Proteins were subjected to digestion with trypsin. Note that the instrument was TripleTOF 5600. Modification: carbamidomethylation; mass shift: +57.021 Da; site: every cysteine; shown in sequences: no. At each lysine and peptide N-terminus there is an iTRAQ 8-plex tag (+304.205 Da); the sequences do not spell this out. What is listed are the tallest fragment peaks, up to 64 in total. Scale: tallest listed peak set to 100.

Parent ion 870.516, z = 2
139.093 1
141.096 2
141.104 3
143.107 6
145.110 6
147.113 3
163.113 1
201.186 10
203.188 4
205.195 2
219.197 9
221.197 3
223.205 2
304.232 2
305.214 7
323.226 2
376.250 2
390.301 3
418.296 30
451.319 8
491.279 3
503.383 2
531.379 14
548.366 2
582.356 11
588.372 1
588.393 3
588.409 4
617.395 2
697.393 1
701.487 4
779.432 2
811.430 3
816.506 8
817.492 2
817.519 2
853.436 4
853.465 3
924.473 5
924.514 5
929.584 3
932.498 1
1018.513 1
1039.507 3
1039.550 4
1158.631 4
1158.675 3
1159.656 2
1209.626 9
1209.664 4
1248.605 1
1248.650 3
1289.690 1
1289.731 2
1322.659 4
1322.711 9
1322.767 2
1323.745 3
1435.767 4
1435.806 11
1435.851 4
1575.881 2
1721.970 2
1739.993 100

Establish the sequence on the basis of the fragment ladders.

The 2+ precursor at m/z 870.516 corresponds to a neutral mass of 1739.017 Da.

Reading from the C-terminal end, the y series starts at water plus a proton (19.018):
y1 451.319: +432.301 = K(+304.21)
y2 582.356: +131.037 = M
y3 697.393: +115.037 = D
y4 811.430: +114.037 = N
y5 924.514: +113.084 = L/I
y6 1039.550: +115.036 = D
y8 1209.664: +170.114 = perhaps A + V, or G + L/I (order unknown)
The whole peptide (MH+) lies 530.36 above the last y ion, matching possibly L/I + L/I, after taking off the terminal +304.21

Reading the b ions from the N-terminus, with a proton (1.007) as the start:
b1 418.296: +417.289 = L/I with the terminal +304.21
b2 531.379: +113.083 = L/I
b3 588.409: +57.030 = G
b4 701.487: +113.078 = L/I
b5 816.506: +115.019 = D
b6 929.584: +113.078 = L/I
b 1289.690: +360.106 = a gap of unknown composition
Gap from the last b ion to MH+ - H2O: 432.32 = K(+304.21)

The matched sequence, IIGIDINDMK, has a theoretical mass of 1739.011 Da. These steps cannot tell L from I.

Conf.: almost certain
Interpreted peaks: 305.21 tag ion, 390.30 a1, 418.30 b1, 451.32 y1, 503.38 a2, 531.38 b2, 582.36 y2, 588.41 b3, 697.39 y3, 701.49 b4, 811.43 y4, 816.51 b5, 924.51 y5, 929.58 b6, 1039.55 y6, 1158.68 b8, 1209.66 y8, 1289.69 b9, 1322.71 y9